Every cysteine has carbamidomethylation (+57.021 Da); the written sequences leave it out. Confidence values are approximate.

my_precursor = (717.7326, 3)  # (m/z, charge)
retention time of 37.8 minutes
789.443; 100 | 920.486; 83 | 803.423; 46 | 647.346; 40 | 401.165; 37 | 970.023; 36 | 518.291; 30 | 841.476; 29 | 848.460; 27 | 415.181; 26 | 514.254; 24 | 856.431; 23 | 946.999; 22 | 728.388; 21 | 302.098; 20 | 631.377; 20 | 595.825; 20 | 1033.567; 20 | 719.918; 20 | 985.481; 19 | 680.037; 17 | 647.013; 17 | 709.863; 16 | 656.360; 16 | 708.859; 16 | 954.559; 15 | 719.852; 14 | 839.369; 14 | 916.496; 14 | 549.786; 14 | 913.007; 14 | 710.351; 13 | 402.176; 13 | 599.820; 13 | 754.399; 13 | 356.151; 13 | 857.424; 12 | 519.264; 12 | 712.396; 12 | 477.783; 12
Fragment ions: 856.431: y7, 985.481: y8 +E, 549.786: y9^2+ +I, 712.396: y12^2+ +ILV, 848.460: y15^2+ +GNT, 970.023: y17^2+ +DK, 647.013: y17^3+, 680.037: y18^3+ +V, 728.388: b7, 841.476: b8 +I, 954.559: b9 +L, 477.783: b9^2+, 647.346: y11-NH3^2+, 754.399: y13-NH3^2+
Putative peptide: LVDKGNTILVIEHNMDVIK
Conf.: highly likely
Modified residues: none; Formula: C95H163N25O29S; Theoretical neutral mass: 2150.1769 Da; Matched intensity: 31%; Bonds covered: 9 of 18; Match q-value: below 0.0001; Residues the ladder does not order: D3-K4, G5-T7, H13-K19
Probably co-isolated: VDGELMASLGNSIK/2 at m/z 717.37, with 401.165: b4, 518.291: y5, 631.377: y6, 789.443: y8, 920.486: y9, 1033.567: y10

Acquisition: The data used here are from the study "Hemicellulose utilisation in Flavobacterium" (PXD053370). The origin of the sample is Flavobacterium sp. F52. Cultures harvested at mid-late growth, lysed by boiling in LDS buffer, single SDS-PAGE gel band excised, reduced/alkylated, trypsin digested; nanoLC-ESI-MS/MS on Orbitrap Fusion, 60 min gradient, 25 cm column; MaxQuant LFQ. Recorded for this sample: strain: DSM2064 (UW101); material: whole cells; medium: minimal A medium with xyloglucan. The enzyme used for digestion was trypsin. Tandem mass spectra were obtained on Orbitrap Fusion.